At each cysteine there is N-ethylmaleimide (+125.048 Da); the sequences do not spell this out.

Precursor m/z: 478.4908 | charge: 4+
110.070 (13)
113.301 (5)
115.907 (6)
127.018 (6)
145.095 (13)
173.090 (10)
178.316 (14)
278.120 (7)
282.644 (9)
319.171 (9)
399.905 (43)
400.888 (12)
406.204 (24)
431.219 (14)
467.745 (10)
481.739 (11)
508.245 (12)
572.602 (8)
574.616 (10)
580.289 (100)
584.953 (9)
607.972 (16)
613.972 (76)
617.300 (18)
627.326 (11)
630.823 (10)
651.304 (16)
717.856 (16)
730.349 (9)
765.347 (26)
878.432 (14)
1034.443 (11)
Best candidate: ATSRPNAPTHLNSSASGSR
Chance of being right: 0.99
Close rivals: none
Modifications: none
Chemical formula: C76H127N29O29
Error: -0.7 ppm
Share of listed intensity explained: 60%
Order not fixed by the main ion series: S3-T9, G17-R19
Matched peaks: 110.07 = immonium H | 145.10 = a2 | 173.09 = b2 | 319.17 = y3 | 406.20 = y4 | 508.25 = y10++ | 580.29 = y17+++ | 613.97 = y18+++ | 630.82 = b12++ | 651.30 = y7 | 717.86 = b14++ | 765.35 = y8 | 878.43 = y9

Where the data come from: The study's record names Yarrowia lipolytica and Rhodotorula toruloides. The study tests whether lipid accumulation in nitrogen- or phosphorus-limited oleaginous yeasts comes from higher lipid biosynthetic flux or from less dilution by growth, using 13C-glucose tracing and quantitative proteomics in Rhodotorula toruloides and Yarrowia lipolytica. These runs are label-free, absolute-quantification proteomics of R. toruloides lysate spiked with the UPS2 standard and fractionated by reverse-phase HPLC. The protease here was trypsin. Tandem mass spectra were obtained by HCD.